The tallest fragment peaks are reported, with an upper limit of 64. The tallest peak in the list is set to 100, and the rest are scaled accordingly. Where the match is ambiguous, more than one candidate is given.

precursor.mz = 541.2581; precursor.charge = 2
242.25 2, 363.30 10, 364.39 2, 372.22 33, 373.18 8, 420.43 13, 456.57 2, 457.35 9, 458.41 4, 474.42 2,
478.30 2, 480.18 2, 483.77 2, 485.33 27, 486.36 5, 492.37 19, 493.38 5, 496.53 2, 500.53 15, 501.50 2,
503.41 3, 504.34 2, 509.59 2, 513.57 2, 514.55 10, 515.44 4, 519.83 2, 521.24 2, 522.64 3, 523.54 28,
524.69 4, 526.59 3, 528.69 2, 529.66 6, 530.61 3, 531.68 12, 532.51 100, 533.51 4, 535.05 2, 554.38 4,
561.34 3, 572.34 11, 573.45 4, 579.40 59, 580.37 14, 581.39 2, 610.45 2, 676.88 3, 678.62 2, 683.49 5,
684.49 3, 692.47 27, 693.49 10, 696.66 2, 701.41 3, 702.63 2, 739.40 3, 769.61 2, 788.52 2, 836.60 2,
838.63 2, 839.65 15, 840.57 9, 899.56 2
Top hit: ELM(ox)LSESEK (secure)
Precursor error: +0.7 ppm
Explained intensity: 70%
Cleavages seen: 5 of 8
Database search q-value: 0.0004
Measured neutral mass: 1080.502 Da
Residues whose order the peaks leave open: E1-L2, S7-K9
Peak labels:
y3 363.30
y3 isotope 364.39
b3-H2O 372.22
b3-H2O isotope 373.18
y7 2+ 420.43
b4-H2O 485.33
b4-H2O isotope 486.36
y4 492.37
y4 isotope 493.38
b4 503.41
precursor-H2O 2+ 532.51
y5-H2O 561.34
b5-H2O 572.34
b5-H2O isotope 573.45
y5 579.40
y5 isotope 580.37
y6 692.47
y6 isotope 693.49
b6-H2O 701.41
b7-H2O 788.52
y7 839.65
y7 isotope 840.57

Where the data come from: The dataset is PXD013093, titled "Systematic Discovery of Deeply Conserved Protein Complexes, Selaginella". Species sampled: Selaginella moellendorffii. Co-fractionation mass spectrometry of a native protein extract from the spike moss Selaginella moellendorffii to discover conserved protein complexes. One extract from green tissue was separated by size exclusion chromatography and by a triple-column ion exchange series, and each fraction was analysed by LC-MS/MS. Recorded for this sample: run type: fraction series; material: green tissue; extract: native protein extract, size exclusion chromatography; fraction: SEC fraction 26. Protein cleavage by trypsin. Acquisition was done on Orbitrap Fusion Lumos. Fragments were measured at unit resolution, so match them within 0.5 m/z.